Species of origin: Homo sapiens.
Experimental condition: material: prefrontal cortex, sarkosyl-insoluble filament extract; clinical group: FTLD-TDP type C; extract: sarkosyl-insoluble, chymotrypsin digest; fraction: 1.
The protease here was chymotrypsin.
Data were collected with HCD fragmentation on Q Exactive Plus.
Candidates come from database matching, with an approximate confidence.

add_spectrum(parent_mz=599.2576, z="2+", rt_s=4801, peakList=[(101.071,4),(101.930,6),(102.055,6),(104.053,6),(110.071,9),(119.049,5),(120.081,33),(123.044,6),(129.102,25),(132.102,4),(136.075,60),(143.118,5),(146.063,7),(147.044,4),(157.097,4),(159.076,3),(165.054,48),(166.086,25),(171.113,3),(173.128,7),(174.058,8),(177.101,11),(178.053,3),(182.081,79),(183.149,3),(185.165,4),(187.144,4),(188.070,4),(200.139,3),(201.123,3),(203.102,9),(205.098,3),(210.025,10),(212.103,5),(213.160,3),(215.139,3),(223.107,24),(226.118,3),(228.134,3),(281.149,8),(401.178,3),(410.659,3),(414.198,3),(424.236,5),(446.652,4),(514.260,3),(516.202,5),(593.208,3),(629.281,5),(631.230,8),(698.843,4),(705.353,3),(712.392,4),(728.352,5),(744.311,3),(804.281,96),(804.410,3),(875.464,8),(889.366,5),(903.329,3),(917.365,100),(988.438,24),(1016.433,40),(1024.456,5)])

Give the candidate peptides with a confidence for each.
(+42.01)-MDDREDLVY
Estimated probability: 99%
Other contenders: none close

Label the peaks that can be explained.
- 102.055: Imm-E
- 104.053: Imm-M
- 136.075: Imm-Y
- 146.063: a1
- 174.058: b1
- 182.081: y1
- 185.165: internal LV-CO
- 213.160: internal LV
- 281.149: y2
- 401.178: internal DRE
- 514.260: internal REDL
- 516.202: internal DDRE
- 804.281: b6
- 889.366: a7
- 917.365: b7
- 988.438: a8
- 1016.433: b8
- 1024.456: y8

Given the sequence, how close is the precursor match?
theoretical_mz=599.2583; error=-1.1 ppm.

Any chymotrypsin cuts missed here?
Number missed: 1, directly after L7.

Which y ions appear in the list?
y1, y2 and y8.